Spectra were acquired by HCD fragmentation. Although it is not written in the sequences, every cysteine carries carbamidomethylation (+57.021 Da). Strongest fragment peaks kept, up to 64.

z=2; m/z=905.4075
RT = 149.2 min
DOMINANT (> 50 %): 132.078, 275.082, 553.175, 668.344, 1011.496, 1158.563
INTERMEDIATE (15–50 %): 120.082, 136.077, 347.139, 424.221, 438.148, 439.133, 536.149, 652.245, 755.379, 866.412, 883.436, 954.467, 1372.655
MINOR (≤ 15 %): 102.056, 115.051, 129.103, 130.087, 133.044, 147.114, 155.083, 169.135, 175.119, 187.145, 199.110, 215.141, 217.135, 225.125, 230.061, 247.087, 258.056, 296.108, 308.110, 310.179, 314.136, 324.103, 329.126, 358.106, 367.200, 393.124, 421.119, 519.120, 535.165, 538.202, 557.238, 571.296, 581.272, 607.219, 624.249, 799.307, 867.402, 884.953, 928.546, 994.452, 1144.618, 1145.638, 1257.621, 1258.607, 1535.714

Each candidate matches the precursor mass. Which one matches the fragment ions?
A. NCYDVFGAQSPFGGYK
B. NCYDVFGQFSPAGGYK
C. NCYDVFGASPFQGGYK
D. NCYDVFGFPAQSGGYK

Chosen: A (NCYDVFGAQSPFGGYK). b and y ions matched to peaks: 19 for A, 15 for B, 16 for C and 15 for D.

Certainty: 99%
Fragment assignments: {"147.11": "y1", "310.18": "y2", "367.20": "y3", "424.22": "y4", "571.30": "y5", "668.34": "y6", "755.38": "y7", "883.44": "y8", "954.47": "y9", "1011.50": "y10", "1158.56": "y11", "1257.62": "y12", "1372.66": "y13", "1535.71": "y14", "275.08": "b2", "438.15": "b3", "553.18": "b4", "652.25": "b5", "799.31": "b6", "129.10": "y1-H2O", "130.09": "y1-NH3", "866.41": "y8-NH3", "258.06": "b2-NH3", "421.12": "b3-NH3", "535.17": "b4-H2O", "536.15": "b4-NH3", "247.09": "a2", "624.25": "a5", "115.05": "int GG", "296.11": "int CY-CO", "324.10": "int CY", "439.13": "int CYD", "538.20": "int CYDV", "120.08": "immonium F", "133.04": "immonium C(cam)", "136.08": "immonium Y"}